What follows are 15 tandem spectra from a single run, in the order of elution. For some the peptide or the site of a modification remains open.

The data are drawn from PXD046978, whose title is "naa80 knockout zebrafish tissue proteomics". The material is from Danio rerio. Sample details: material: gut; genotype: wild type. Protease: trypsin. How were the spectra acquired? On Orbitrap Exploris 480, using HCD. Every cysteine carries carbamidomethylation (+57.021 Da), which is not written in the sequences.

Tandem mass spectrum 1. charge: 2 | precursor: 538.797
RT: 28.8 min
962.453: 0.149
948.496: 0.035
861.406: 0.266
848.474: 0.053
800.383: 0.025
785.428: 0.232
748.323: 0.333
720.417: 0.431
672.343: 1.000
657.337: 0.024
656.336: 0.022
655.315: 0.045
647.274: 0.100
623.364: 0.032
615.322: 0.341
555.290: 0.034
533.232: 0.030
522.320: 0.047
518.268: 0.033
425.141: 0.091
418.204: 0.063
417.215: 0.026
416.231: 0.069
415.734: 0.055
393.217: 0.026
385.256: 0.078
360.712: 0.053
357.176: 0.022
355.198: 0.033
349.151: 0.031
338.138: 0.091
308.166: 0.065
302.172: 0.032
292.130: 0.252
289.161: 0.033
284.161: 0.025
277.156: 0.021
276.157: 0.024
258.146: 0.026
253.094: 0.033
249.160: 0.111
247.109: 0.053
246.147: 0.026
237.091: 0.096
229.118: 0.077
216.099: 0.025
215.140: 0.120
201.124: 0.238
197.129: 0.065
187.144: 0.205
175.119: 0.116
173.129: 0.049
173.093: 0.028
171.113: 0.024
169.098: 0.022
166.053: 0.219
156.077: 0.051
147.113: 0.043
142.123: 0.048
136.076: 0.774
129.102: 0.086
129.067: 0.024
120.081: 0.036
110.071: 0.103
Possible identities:
* DLQPTHPIR (confidence 99%)
Peak labels:
imm H: 110.071
y1: 175.119
a2: 201.124
b2: 229.118
b3: 357.176
y6++: 360.712
y3: 385.256
y7-H2O++: 415.734
y7-NH3++: 416.231
y4: 522.320
y5: 623.364
y6: 720.417
y7: 848.474

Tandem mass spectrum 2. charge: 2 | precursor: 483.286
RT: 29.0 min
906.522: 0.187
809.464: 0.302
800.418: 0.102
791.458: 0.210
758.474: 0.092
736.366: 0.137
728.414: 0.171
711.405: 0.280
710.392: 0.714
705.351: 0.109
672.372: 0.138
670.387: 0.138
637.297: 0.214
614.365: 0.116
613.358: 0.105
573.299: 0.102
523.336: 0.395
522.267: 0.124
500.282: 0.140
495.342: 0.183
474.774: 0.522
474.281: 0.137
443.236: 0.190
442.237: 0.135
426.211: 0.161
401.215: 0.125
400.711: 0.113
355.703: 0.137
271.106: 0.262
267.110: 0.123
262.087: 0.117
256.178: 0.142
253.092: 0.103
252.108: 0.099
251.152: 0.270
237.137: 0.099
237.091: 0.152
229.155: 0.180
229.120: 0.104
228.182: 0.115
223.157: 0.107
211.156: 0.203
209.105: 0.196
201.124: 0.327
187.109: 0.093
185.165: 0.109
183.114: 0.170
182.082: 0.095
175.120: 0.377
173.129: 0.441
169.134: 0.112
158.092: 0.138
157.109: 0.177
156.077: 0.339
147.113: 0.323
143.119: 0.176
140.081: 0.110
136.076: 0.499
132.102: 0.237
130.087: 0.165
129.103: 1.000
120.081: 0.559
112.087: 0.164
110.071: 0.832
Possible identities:
* RVPGLPGNR (confidence 95%)
Peak labels:
imm R-NH3: 112.087
y1-H2O: 157.109
y1-NH3: 158.092
y1: 175.120
a2: 228.182
b2: 256.178
y7++: 355.703
y4-NH3: 426.211
y4: 443.236
prec-H2O++: 474.281
prec-NH3++: 474.774
a5: 495.342
b5: 523.336
y7: 710.392
b8: 791.458
y8: 809.464

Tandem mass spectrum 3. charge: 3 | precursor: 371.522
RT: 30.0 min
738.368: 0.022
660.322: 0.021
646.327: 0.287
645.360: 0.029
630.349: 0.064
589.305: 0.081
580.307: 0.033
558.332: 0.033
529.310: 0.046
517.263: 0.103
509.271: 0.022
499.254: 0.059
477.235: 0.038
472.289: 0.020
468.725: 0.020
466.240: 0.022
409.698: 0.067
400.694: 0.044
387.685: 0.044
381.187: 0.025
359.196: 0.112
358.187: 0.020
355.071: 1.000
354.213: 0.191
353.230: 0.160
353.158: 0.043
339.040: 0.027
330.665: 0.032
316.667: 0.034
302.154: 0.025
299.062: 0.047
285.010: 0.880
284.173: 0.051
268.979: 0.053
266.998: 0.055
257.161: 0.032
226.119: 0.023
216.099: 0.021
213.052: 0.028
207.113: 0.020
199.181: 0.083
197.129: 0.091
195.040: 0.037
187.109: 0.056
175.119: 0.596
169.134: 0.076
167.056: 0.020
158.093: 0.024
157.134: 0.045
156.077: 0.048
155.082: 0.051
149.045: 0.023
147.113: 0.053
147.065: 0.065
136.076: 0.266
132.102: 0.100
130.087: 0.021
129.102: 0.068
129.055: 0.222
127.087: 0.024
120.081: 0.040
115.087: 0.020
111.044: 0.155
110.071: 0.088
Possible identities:
* TNHIGHTGYL (confidence 80%)
Peak labels:
imm H: 110.071
y1: 132.102
imm Y: 136.076
b2: 216.099
b6++: 330.665
b3: 353.158
b7++: 381.187
b8-H2O++: 400.694
b8++: 409.698
b4: 466.240
b6: 660.322

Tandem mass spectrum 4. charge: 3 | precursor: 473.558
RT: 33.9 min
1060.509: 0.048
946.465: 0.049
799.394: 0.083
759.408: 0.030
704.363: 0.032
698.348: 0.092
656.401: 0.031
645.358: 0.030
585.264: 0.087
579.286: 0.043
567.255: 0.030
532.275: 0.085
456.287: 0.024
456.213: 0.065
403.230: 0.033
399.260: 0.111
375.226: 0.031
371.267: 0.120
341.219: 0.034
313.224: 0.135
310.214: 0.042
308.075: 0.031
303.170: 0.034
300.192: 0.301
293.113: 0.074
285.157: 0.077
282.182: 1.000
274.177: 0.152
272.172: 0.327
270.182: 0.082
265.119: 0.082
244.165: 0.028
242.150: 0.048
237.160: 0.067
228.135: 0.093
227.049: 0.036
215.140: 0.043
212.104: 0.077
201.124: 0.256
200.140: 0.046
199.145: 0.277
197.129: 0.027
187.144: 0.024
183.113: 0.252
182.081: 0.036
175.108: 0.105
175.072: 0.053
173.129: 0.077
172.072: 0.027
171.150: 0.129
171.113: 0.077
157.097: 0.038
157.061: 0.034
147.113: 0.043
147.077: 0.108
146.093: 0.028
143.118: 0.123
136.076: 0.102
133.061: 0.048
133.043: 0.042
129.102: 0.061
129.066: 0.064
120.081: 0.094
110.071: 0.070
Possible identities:
* SSSPNFTLEGHDK (confidence 90%)
Peak labels:
imm H: 110.071
imm F: 120.081
y1-H2O: 129.102
a2: 147.077
y1: 147.113
b2-H2O: 157.061
b2: 175.072
y5-H2O: 567.255
y10++: 579.286
y5: 585.264
y6: 698.348
y7: 799.394
y8: 946.465
y9: 1060.509

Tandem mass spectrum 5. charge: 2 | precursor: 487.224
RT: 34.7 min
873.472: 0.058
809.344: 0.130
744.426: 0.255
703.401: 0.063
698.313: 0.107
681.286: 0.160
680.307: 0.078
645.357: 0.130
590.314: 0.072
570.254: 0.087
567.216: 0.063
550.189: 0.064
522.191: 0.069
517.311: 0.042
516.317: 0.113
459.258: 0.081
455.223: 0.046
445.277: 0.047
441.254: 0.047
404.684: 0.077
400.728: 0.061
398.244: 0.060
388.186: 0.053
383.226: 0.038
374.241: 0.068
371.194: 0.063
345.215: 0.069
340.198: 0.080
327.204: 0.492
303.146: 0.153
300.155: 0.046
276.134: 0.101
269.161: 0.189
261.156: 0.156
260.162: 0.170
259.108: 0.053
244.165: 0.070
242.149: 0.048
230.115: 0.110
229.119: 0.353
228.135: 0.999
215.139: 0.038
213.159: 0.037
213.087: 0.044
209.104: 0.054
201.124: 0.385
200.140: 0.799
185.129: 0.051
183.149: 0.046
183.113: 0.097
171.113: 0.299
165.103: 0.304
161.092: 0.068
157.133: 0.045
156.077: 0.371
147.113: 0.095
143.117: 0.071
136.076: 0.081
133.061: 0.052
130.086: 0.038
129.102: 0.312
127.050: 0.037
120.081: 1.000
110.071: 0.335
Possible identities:
* FQQDDAHI (confidence 90%)
Peak labels:
imm H: 110.071
imm F: 120.081
b2-NH3: 259.108
y2: 269.161
b2: 276.134
y3: 340.198
y7-H2O++: 404.684
y4: 455.223
y5: 570.254
y6-H2O: 680.307
y6-NH3: 681.286
y6: 698.313
y7-NH3: 809.344

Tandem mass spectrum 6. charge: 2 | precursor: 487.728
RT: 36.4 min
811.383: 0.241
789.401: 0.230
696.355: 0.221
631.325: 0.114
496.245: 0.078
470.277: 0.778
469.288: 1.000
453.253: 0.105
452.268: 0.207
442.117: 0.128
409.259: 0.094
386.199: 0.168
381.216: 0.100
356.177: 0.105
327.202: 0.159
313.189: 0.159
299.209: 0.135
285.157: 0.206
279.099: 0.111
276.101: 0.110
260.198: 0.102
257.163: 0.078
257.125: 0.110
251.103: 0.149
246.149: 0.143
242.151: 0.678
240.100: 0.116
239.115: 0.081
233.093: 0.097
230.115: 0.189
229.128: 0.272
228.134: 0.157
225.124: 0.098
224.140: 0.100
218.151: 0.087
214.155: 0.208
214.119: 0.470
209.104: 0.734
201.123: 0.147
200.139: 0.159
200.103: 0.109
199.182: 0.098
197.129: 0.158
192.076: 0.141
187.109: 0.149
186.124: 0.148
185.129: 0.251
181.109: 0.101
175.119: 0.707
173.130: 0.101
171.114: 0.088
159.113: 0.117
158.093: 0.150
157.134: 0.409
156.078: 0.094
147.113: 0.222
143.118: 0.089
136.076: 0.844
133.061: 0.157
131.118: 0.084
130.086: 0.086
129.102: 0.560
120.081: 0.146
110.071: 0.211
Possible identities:
* YDSLDYAK (confidence 90%)
Peak labels:
y1-H2O: 129.102
y1-NH3: 130.086
imm Y: 136.076
y1: 147.113
y2-H2O: 200.139
y2-NH3: 201.123
y2: 218.151
a2: 251.103
b2: 279.099
y3: 381.216
y4: 496.245
y6: 696.355
y7: 811.383

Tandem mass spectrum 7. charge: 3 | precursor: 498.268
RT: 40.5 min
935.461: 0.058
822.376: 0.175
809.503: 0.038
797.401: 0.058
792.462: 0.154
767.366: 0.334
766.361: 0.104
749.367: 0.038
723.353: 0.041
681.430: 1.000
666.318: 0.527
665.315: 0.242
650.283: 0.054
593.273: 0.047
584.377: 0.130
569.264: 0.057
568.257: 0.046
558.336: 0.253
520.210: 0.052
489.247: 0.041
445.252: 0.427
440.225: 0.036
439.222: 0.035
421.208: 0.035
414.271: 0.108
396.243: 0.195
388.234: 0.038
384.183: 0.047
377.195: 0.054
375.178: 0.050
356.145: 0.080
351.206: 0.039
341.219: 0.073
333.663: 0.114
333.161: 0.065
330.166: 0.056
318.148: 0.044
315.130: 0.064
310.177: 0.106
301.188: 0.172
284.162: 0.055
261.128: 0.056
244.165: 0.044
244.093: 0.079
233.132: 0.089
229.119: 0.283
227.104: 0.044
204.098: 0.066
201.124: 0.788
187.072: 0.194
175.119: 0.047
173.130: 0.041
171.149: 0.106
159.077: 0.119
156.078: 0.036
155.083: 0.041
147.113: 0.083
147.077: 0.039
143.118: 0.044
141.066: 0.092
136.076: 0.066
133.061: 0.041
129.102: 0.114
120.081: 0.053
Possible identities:
* TAPHDATAGIIGVNR (confidence 85%)
Peak labels:
b2-H2O: 155.083
y1: 175.119
y3: 388.234
y4: 445.252
y5: 558.336
b6: 593.273
b9: 822.376
b10: 935.461

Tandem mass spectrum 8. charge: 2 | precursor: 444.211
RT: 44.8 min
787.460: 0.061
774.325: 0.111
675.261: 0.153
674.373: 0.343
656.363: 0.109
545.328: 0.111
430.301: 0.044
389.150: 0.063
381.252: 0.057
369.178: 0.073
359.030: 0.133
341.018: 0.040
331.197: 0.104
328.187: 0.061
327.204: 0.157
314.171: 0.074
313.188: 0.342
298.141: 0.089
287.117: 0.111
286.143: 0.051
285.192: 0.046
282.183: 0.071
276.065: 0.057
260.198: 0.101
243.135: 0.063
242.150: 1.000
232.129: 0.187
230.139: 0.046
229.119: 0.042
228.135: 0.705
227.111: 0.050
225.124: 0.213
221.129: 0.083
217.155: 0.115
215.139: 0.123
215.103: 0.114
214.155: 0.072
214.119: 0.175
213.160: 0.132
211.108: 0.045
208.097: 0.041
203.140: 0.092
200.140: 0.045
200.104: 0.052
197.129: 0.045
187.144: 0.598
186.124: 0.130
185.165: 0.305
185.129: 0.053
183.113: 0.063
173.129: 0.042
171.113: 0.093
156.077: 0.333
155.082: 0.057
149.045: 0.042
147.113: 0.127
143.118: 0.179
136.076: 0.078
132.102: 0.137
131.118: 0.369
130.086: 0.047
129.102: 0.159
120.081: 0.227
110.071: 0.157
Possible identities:
* IVDCIMH (confidence 65%)
Peak labels:
imm H: 110.071
y1: 156.077
a2: 185.165
b2: 213.160
y2: 287.117
b3: 328.187
y5: 675.261
y6: 774.325

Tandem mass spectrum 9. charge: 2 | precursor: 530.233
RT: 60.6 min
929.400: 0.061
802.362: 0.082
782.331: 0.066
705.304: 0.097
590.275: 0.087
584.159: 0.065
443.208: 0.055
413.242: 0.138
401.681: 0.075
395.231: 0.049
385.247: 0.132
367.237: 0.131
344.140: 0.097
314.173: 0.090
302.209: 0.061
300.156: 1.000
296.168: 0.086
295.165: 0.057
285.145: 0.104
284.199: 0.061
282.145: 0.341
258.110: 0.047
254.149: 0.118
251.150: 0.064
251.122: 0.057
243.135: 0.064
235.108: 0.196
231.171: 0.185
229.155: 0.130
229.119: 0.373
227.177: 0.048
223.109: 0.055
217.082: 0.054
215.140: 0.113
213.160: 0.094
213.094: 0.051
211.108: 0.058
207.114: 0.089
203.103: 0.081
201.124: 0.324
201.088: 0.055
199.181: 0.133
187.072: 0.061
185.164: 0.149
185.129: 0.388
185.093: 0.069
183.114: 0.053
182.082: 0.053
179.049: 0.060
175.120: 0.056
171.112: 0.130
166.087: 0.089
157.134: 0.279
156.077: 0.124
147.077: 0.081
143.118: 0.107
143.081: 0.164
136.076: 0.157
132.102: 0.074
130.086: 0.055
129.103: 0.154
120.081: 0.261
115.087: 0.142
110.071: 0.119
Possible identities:
* AADPDFVMGH (confidence 98%)
Peak labels:
imm H: 110.071
a2: 115.087
imm F: 120.081
b2: 143.081
y1: 156.077
b3: 258.110
y3: 344.140
y7++: 401.681
y4: 443.208
y5: 590.275
y6: 705.304
y7: 802.362

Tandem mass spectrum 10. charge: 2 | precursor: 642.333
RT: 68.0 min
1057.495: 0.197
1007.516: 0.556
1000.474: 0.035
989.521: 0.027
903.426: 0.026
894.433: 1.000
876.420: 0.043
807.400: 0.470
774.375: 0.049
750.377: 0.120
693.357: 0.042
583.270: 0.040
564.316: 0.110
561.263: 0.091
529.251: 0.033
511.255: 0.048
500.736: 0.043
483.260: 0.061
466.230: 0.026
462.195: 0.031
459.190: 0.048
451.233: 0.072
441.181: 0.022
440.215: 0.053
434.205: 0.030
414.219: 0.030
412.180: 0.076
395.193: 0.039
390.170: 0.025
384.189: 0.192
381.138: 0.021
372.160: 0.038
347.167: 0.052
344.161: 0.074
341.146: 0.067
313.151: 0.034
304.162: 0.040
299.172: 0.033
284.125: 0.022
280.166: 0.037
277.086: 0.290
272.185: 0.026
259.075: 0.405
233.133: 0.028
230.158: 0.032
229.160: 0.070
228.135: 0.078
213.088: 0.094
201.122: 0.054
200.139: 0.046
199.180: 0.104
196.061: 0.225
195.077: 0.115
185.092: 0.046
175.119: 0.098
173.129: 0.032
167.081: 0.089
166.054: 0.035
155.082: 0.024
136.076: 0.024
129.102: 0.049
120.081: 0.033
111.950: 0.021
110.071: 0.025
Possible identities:
* LIGPENVVDGDR (confidence 90%)
Peak labels:
y1: 175.119
a2: 199.180
y3: 347.167
y4: 462.195
y9++: 500.736
y10++: 529.251
y5: 561.263
y7: 774.375
y8: 903.426
y9: 1000.474
y10: 1057.495

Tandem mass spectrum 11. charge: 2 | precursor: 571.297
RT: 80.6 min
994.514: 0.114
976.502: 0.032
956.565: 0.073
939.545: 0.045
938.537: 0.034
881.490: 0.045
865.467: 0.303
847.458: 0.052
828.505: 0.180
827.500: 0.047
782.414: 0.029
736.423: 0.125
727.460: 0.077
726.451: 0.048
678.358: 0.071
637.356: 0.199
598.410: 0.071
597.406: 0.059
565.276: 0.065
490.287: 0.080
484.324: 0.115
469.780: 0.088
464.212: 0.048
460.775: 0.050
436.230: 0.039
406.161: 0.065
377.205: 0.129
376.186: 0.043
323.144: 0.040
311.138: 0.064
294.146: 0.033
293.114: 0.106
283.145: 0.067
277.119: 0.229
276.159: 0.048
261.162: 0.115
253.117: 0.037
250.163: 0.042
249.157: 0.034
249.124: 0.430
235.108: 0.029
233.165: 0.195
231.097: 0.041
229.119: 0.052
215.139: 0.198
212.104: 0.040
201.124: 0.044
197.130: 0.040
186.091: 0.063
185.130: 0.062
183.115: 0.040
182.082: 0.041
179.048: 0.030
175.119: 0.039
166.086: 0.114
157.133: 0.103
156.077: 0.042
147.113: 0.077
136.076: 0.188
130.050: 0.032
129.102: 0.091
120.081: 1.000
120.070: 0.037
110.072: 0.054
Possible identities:
* FEEVFLTEK (confidence 99%)
Peak labels:
imm F: 120.081
y1-H2O: 129.102
y1: 147.113
int. LT-H2O: 197.130
int. EV-CO: 201.124
int. LT: 215.139
int. EV: 229.119
int. TE: 231.097
int. FL-CO: 233.165
a2: 249.124
int. FL: 261.162
y2: 276.159
b2: 277.119
int. EVF: 376.186
y3: 377.205
b3: 406.161
y4: 490.287
y5: 637.356
y6: 736.423
y7-H2O: 847.458
y7: 865.467
y8-H2O: 976.502
y8: 994.514

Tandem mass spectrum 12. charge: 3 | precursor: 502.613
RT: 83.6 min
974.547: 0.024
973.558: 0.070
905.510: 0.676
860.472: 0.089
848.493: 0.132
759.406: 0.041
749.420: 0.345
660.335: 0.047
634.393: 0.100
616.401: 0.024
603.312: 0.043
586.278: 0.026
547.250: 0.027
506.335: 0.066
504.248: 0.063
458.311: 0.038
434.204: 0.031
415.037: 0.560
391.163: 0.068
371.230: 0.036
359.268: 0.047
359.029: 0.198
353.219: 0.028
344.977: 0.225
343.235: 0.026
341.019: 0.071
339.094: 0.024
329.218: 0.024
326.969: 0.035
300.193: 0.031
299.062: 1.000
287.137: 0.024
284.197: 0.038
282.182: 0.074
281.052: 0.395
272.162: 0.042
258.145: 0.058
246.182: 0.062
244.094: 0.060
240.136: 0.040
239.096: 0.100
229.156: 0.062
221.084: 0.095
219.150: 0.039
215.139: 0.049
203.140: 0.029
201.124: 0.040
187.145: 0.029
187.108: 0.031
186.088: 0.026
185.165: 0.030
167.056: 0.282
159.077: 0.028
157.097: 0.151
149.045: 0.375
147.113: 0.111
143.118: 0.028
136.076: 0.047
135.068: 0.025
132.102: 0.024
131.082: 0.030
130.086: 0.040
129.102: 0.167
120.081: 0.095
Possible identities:
* TGQFVIDEDILKK (confidence 85%)
Peak labels:
imm F: 120.081
y1-H2O: 129.102
y1-NH3: 130.086
a2: 131.082
y1: 147.113
b2: 159.077
b3: 287.137
y5-NH3++: 300.193
b4: 434.204
y5: 616.401
y7: 860.472
y8: 973.558

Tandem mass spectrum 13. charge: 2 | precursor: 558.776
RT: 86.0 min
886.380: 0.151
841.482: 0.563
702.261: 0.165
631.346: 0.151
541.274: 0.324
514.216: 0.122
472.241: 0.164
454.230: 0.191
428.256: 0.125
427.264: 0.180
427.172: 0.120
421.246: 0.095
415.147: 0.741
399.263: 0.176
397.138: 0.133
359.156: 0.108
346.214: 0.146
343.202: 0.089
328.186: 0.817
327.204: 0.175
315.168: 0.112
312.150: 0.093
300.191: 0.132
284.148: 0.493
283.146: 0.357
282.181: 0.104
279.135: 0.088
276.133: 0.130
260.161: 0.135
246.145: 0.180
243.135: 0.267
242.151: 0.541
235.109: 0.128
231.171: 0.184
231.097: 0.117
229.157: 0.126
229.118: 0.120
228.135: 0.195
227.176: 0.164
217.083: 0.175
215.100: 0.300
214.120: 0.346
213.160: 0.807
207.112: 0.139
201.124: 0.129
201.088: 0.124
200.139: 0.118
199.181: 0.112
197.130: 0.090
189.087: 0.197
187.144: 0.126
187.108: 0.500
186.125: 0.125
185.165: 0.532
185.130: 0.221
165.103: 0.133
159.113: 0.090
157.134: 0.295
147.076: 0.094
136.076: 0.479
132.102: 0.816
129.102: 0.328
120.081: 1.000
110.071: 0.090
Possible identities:
* AIGTEPDSDVL (confidence 99%)
Peak labels:
y1: 132.102
a2: 157.134
b2: 185.130
y2-H2O: 213.160
y2: 231.171
b3: 242.151
y3-H2O: 328.186
b4: 343.202
int. PDSD: 415.147
b5-H2O: 454.230
b5: 472.241
int. PDSDV: 514.216
b9: 886.380

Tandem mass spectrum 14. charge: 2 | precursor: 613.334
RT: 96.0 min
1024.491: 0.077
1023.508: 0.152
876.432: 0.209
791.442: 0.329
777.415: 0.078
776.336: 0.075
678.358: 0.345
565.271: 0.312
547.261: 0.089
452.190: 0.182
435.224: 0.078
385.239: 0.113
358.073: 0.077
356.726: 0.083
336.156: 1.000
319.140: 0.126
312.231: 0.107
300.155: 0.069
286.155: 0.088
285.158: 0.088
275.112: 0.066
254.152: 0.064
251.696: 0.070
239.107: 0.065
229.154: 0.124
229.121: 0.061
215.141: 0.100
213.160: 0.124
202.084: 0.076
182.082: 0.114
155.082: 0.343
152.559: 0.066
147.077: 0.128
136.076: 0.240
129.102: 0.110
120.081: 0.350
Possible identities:
* EAHNIIIVPGY (confidence 99%)
Peak labels:
imm Y: 136.076
int. PG: 155.082
y1: 182.082
int. IV: 213.160
int. VPG: 254.152
y3: 336.156
y4: 435.224
b4: 452.190
b5-H2O: 547.261
b5: 565.271
b6: 678.358
b7: 791.442

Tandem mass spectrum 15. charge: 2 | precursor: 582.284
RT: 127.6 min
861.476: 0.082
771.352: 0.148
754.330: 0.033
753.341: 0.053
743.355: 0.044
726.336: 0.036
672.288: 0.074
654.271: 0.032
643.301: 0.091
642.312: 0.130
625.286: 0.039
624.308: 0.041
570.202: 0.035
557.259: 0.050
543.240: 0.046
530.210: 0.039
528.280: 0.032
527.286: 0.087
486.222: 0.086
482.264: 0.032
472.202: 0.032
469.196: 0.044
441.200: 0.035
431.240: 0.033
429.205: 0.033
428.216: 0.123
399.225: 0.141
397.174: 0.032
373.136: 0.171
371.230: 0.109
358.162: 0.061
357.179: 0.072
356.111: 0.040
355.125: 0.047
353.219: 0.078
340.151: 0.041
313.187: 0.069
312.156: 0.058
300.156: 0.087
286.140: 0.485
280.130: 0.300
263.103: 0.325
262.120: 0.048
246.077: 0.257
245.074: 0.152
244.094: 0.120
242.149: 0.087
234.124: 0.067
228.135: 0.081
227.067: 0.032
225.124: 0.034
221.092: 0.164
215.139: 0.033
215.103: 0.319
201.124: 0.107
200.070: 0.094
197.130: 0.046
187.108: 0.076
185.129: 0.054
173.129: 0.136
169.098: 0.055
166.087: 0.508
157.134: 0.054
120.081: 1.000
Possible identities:
* VDALQDEINF (confidence 99%)
Peak labels:
imm F: 120.081
int. AL-CO: 157.134
y1: 166.087
int. AL: 185.129
a2: 187.108
b2: 215.103
int. IN: 228.135
int. LQ: 242.149
int. QD: 244.094
y2-H2O: 262.120
y2-NH3: 263.103
y2: 280.130
b3: 286.140
int. DAL: 300.156
int. ALQ: 313.187
int. DEI-H2O: 340.151
int. QDE-H2O: 355.125
int. LQD: 357.179
int. DEI: 358.162
a4: 371.230
int. QDE: 373.136
b4: 399.225
int. DALQ: 428.216
int. DEIN: 472.202
int. LQDE: 486.222
b5: 527.286
b6-NH3: 625.286
b6: 642.312
a7: 743.355
b7-H2O: 753.341
b7-NH3: 754.330
b7: 771.352